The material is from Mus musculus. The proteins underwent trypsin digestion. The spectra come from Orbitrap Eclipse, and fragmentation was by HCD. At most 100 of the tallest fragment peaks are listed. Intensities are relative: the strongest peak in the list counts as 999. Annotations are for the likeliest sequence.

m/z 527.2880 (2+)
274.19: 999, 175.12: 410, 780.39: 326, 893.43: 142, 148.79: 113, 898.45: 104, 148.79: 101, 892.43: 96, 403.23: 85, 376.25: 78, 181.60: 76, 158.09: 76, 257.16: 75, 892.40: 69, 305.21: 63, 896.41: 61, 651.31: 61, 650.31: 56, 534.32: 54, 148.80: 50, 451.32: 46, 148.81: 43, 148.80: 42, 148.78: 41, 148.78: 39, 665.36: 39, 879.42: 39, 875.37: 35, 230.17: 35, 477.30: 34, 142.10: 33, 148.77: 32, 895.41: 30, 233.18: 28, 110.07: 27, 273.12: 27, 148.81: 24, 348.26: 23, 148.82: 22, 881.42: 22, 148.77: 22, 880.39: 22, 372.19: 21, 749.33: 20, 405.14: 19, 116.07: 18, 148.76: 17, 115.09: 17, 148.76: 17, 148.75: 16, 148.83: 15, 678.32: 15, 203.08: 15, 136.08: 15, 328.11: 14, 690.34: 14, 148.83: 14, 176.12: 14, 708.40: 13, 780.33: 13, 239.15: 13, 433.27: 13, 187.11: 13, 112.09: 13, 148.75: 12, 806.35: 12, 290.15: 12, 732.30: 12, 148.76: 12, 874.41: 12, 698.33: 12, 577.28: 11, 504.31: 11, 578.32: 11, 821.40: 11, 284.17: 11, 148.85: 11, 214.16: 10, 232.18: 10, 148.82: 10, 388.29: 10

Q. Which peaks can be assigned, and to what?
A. y1 +R = 175.12, y2 +V = 274.19, y5 +GMD = 577.28, y6 +T = 678.32, b1 +[+304.2071]-A = 376.25, b2 +T = 477.30, b3 +G = 534.32, b4 +M = 665.36, b5 +D = 780.39, y1-NH3 = 158.09, y2-NH3 = 257.16, y3-NH3 = 372.19, a1 = 348.26, TGMD internal = 405.14, imm. R-NH3 = 112.09, whole tag = 305.21

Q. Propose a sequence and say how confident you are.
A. [+304.2071]-ATGMDVR
Confidence: secure

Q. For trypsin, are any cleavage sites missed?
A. The peptide contains none.

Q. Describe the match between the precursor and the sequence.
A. Against the calculated m/z of 527.2877, the error is +0.5 ppm.